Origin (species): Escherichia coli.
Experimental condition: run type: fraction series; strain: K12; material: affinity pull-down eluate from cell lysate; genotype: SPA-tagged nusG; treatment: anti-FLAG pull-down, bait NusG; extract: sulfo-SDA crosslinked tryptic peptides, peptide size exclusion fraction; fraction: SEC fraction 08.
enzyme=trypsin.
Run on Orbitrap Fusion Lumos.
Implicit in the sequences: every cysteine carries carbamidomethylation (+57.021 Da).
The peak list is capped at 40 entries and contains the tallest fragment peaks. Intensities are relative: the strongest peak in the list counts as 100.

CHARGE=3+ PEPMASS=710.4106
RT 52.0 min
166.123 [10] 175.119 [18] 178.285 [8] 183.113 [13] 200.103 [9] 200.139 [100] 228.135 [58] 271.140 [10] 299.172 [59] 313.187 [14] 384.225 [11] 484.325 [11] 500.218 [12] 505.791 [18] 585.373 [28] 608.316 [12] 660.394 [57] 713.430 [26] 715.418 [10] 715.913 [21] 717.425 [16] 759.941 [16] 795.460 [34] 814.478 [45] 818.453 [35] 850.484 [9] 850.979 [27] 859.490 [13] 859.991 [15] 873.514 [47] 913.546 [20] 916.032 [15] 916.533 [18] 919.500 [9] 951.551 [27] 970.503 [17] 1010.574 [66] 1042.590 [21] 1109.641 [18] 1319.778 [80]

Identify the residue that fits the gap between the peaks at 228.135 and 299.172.
It works out to 71.037, which fits alanine (A) (residue mass 71.037).

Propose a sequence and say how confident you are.
NIALQAAQPLVHGVSLTLQR - secure

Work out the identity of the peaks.
175.119,y1
200.103,int QA
200.139,a2
228.135,b2
271.140,int QAA
299.172,b3
313.187,int ALQ
384.225,int ALQA
505.791,y9 2+
660.394,y12 2+
715.418,y13-H2O 2+
715.913,y13-NH3 2+
717.425,y6
759.941,y14 2+
795.460,y15 2+
850.484,y16-H2O 2+
850.979,y16-NH3 2+
859.490,y16 2+
859.991,y16 2+ isotope
873.514,y8
916.032,y17 2+
916.533,y17 2+ isotope
951.551,y18 2+
1010.574,y9
1109.641,y10
1319.778,y12

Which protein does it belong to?
Nickel import ATP-binding protein NikD (nikD, P33593), residues 9 to 28.

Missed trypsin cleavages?
Zero missed sites.

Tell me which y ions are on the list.
y1, y6, y8, y9, y10, y12, y14, y15, y16, y17 and y18.